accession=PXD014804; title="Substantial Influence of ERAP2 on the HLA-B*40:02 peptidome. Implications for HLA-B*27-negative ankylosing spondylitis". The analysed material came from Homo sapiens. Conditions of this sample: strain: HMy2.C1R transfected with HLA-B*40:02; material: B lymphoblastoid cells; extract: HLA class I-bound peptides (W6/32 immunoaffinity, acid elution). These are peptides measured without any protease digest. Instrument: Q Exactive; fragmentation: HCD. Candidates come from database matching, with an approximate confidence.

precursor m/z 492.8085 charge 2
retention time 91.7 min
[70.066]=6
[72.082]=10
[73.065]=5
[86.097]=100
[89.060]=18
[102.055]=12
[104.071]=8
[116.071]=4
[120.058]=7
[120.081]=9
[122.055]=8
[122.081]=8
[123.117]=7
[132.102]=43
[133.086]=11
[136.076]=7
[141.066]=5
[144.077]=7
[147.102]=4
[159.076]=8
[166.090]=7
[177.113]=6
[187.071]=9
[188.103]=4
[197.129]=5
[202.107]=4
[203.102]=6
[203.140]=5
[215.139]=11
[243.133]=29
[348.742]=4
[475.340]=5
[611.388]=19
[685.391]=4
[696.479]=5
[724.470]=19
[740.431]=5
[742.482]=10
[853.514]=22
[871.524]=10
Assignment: IEVRLLEL, probability 0.60; else IDRLILEL, probability 0.40
The fragments do not clearly separate these candidates.
Neutral mass: 983.602 Da
Fragment annotation, taking the likeliest candidate:
imm. L/I 86.10
y1 132.10
b2 243.13
b7 853.51
b5 611.39
b6 724.47
imm. E 102.06
a2 215.14
y6 742.48
imm. V 72.08
y7 871.52
a6 696.48